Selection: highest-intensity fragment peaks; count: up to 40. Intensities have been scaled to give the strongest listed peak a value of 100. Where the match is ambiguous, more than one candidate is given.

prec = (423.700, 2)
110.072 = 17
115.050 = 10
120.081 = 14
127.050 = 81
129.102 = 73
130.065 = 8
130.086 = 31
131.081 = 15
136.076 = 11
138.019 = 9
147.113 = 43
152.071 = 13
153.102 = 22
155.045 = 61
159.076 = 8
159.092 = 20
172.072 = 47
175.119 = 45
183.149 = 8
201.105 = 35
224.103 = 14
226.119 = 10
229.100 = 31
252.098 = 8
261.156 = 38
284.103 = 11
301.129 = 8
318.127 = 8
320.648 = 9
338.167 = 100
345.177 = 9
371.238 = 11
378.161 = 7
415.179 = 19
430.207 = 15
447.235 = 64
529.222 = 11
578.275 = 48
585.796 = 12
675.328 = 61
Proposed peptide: GNPMWNK (0.98)
Bonds covered: 5 of 6
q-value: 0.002
Observed mass: 845.385 Da
Residues the ladder does not order: G1-N2
Interpreted peaks:
129.102	y1-H2O
130.086	y1-NH3
147.113	y1
155.045	b2-NH3
159.092	imm(W)
172.072	b2
201.105	PM-CO internal
229.100	PM internal
252.098	b3-NH3
261.156	y2
301.129	WN internal
318.127	MW internal
338.167	y5²⁺
415.179	PMW internal
430.207	y3-NH3
447.235	y3
529.222	NPMW internal
578.275	y4
675.328	y5

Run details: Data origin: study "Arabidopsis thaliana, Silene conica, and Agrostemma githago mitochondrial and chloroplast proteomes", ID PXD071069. The study asks how loss of mitochondrial tRNA and ribosomal protein genes has reshaped the mitochondrial translation machinery, by comparing proteomes of purified mitochondria, purified chloroplasts and total leaf tissue across flowering plants with different mitochondrial gene content. Two biological replicates were taken per species and sample type. This subset holds the Arabidopsis thaliana purified chloroplast replicates. Sample details: organism: Arabidopsis thaliana; strain: Col-0; material: purified chloroplasts from rosette leaves; time: about 9 weeks after sowing; medium: potting mix, short day (10 h light); extract: PreOmics iST lysis, S-trap tryptic digest. Protease for the digest: trypsin. Which instrument and fragmentation? Q Exactive HF and HCD.